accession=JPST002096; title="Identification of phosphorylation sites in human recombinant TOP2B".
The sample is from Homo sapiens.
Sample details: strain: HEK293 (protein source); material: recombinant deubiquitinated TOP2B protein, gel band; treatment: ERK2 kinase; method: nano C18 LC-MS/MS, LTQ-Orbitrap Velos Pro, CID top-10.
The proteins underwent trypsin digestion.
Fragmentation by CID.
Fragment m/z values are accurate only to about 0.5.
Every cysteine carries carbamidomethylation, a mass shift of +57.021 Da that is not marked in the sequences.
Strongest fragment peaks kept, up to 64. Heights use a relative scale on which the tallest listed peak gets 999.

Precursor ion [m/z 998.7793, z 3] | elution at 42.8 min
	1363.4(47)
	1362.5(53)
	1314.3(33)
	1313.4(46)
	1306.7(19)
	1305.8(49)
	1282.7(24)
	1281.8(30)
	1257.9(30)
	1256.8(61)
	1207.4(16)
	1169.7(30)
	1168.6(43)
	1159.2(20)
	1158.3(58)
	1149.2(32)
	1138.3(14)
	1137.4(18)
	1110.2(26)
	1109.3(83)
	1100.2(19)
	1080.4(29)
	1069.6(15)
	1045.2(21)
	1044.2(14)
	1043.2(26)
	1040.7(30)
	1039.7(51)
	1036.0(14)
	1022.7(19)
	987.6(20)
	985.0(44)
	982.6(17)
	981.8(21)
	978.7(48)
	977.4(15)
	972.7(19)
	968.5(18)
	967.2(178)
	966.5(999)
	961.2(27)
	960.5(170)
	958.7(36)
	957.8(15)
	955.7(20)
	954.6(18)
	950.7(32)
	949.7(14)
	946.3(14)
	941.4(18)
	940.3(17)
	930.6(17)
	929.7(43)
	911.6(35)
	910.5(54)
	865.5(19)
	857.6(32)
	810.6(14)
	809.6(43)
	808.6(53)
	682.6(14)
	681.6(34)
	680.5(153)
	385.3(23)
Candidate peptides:
- RNPWS(ph)DDESKSESDLEETEPVVIPR | highly likely, 90%
Mass error: -4.4 ppm | Share of listed intensity explained: 53% | Backbone bonds with an ion: 7 of 24 | Taxon: Homo sapiens
Peak labels:
	1363.4(47) n/a
	1362.5(53) n/a
	1314.3(33) n/a
	1313.4(46) n/a
	1306.7(19) n/a
	1305.8(49) n/a
	1282.7(24) y11 isotope
	1281.8(30) y11
	1257.9(30) n/a
	1256.8(61) b22-H3PO4++
	1207.4(16) n/a
	1169.7(30) y10 isotope
	1168.6(43) y10
	1159.2(20) n/a
	1158.3(58) n/a
	1149.2(32) n/a
	1138.3(14) n/a
	1137.4(18) n/a
	1110.2(26) n/a
	1109.3(83) b19-H3PO4++
	1100.2(19) n/a
	1080.4(29) b8
	1069.6(15) n/a
	1045.2(21) n/a
	1044.2(14) n/a
	1043.2(26) n/a
	1040.7(30) y9 isotope
	1039.7(51) y9
	1036.0(14) n/a
	1022.7(19) n/a
	987.6(20) n/a
	985.0(44) n/a
	982.6(17) n/a
	981.8(21) n/a
	978.7(48) n/a
	977.4(15) n/a
	972.7(19) n/a
	968.5(18) n/a
	967.2(178) n/a
	966.5(999) p-H3PO4+++
	961.2(27) n/a
	960.5(170) n/a
	958.7(36) n/a
	957.8(15) n/a
	955.7(20) n/a
	954.6(18) n/a
	950.7(32) n/a
	949.7(14) n/a
	946.3(14) n/a
	941.4(18) n/a
	940.3(17) n/a
	930.6(17) n/a
	929.7(43) b16-H3PO4++
	911.6(35) y8 isotope
	910.5(54) y8
	865.5(19) n/a
	857.6(32) n/a
	810.6(14) n/a
	809.6(43) n/a
	808.6(53) n/a
	682.6(14) n/a
	681.6(34) y6 isotope
	680.5(153) y6
	385.3(23) y3